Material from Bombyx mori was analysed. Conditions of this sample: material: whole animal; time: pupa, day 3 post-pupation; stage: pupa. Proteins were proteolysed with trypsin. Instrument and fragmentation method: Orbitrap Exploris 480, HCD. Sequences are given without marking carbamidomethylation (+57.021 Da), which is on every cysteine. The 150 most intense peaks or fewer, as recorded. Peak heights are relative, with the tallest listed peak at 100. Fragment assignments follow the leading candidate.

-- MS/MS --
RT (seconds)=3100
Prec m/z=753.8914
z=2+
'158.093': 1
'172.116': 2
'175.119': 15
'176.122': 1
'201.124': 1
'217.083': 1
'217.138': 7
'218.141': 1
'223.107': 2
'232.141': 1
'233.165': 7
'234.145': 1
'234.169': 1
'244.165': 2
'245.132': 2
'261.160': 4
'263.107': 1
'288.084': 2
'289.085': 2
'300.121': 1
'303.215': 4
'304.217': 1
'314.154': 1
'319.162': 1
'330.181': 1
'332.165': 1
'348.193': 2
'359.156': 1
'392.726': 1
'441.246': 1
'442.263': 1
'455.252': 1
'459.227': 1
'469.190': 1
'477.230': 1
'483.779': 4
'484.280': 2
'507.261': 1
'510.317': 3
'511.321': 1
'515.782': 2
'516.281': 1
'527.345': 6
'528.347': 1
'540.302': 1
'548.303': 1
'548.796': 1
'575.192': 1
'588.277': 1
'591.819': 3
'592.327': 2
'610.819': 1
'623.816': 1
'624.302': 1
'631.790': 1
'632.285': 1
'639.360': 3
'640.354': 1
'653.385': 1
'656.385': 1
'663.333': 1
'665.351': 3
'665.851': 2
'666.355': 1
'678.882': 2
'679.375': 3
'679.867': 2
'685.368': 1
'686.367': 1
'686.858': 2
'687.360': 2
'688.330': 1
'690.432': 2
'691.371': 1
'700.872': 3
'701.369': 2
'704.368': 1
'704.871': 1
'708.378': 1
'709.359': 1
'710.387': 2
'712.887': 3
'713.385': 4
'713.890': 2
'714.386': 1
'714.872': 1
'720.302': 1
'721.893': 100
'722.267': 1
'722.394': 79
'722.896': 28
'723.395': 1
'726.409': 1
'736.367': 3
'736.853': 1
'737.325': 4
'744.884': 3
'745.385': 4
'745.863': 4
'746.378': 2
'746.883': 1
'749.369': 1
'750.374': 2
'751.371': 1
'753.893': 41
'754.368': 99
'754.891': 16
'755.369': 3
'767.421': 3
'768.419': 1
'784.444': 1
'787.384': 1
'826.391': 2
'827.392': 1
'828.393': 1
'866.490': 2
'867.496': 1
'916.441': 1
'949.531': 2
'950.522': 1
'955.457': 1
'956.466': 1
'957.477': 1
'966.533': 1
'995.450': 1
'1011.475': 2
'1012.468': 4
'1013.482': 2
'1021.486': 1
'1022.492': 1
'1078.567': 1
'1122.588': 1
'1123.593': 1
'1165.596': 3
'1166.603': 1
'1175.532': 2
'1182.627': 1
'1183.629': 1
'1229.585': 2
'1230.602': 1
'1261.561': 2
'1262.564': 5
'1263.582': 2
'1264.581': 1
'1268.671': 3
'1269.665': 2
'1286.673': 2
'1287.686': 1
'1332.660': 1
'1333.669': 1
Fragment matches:
175.119 y1
527.345 y4
656.385 y5
784.444 y6
392.726 y6^2+
442.263 y7^2+
515.782 y8^2+
623.816 y10^2+
261.160 b2
348.193 b3
1332.660 b11
158.093 y1-NH3
510.317 y4-NH3
639.360 y5-NH3
767.421 y6-NH3
866.490 y7-NH3
483.779 y8-CH4SO^2+
507.261 y8-NH3^2+
1182.627 y10-CH4SO
591.819 y10-CH4SO^2+
330.181 b3-H2O
459.227 b4-H2O
916.441 b8-CH4SO
1268.671 b11-CH4SO
233.165 a2
721.893 precursor-CH4SO^2+
744.884 precursor-H2O^2+
745.385 precursor-NH3^2+
753.893 precursor^2+
176.122 y1 13C
234.169 a2 13C
484.280 y8-CH4SO^2+ 13C
511.321 y4-NH3 13C
516.281 y8^2+ 13C
528.347 y4 13C
722.394 precursor-CH4SO^2+ 13C
722.896 precursor-CH4SO^2+ 13C2
723.395 precursor-CH4SO^2+ 13C3
768.419 y6-NH3 13C
867.496 y7-NH3 13C
1183.629 y10-CH4SO 13C
1269.665 b11-CH4SO 13C
1333.669 b11 13C
Match: LFSEM[Oxidation]VQEPVRR
Posterior probability: 0.99
Formula: C65H107N19O20S; Theoretical neutral mass: 1505.7660 Da; Cleavages seen: 8 of 11; Precursor neutral mass: 1505.768 Da